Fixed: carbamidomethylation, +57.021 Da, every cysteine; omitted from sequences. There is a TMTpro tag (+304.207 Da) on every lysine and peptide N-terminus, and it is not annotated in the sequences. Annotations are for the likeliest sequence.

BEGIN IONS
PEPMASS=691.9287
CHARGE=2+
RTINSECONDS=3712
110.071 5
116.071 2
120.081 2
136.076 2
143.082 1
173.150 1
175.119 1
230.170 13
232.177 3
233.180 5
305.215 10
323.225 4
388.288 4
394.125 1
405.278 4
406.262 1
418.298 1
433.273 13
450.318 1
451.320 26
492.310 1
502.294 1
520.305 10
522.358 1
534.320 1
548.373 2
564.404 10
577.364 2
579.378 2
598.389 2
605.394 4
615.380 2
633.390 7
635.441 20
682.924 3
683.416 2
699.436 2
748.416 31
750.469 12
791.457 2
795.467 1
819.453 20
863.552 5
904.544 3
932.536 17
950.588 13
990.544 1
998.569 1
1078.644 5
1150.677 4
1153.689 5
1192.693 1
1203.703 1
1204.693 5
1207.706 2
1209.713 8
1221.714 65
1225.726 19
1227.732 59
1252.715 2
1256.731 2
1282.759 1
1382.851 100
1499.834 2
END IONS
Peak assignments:
- y1, 451.320
- y2, 564.404
- y3, 635.441
- y4, 750.469
- y5, 863.552
- y6, 950.588
- b1, 433.273
- b2, 520.305
- b3, 633.390
- b4, 748.416
- b5, 819.453
- b6, 932.536
- b2-H2O, 502.294
- b3-H2O, 615.380
- a1, 405.278
- a2, 492.310
- a3, 605.394
- a5, 791.457
- a6, 904.544
- precursor-H2O^2+, 682.924
- precursor-NH3^2+, 683.416
- precursor, 1382.851
- cleaved tag, 305.215
Call: QSIDALK, 0.99
Matched intensity: 56%
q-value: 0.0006
Measured neutral mass: 1381.843 Da
Residues whose order the peaks leave open: none

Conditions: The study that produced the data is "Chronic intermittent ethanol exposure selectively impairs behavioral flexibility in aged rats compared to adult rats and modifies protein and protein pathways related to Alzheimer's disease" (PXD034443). Species of origin: Rattus norvegicus. The protein sample was treated with trypsin for digestion. MS instrument: Q Exactive HF.